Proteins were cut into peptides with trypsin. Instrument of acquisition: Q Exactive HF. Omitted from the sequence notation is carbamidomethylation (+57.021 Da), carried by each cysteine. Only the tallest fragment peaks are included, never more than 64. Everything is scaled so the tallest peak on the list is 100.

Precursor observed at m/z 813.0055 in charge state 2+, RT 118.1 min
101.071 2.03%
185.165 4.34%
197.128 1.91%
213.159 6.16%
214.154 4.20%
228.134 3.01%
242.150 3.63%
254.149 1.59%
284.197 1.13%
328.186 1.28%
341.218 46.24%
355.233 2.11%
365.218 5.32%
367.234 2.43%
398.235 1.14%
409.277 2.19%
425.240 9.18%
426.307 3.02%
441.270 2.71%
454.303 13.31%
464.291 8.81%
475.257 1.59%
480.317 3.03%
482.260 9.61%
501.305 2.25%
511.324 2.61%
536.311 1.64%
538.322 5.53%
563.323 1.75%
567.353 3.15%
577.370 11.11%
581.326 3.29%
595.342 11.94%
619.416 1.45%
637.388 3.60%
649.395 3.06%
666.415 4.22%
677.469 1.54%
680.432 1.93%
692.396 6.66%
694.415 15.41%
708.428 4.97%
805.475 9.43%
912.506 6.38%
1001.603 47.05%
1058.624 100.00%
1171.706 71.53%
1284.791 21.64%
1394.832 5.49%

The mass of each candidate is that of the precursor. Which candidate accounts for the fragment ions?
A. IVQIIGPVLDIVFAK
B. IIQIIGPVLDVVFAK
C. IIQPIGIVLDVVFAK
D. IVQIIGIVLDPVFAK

A, that is, IVQIIGPVLDIVFAK. Series b and y, matched ions: 13 for A, 3 for B, 3 for C and 10 for D.

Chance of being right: 99%
Explained peaks: y3+ = 365.218, y4+ = 464.291, y5+ = 577.370, y6+ = 692.396, y7+ = 805.475, y9+ = 1001.603, y9++ = 501.305, y10+ = 1058.624, y11+ = 1171.706, y12+ = 1284.791, b2+ = 213.159, b3+ = 341.218, b4+ = 454.303, y13-H2O+ = 1394.832, a2+ = 185.165, a4+ = 426.307, int PV = 197.128, int QI-CO = 214.154, int VQ = 228.134, int QI = 242.150, int GPV = 254.149, int IIG = 284.197, int VLD = 328.186, int QII = 355.233, int IGPV = 367.234, int PVLD = 425.240, int VLDI = 441.270, int DIVF = 475.257, int PVLDI = 538.322, int PVLDIV = 637.388, imm Q = 101.071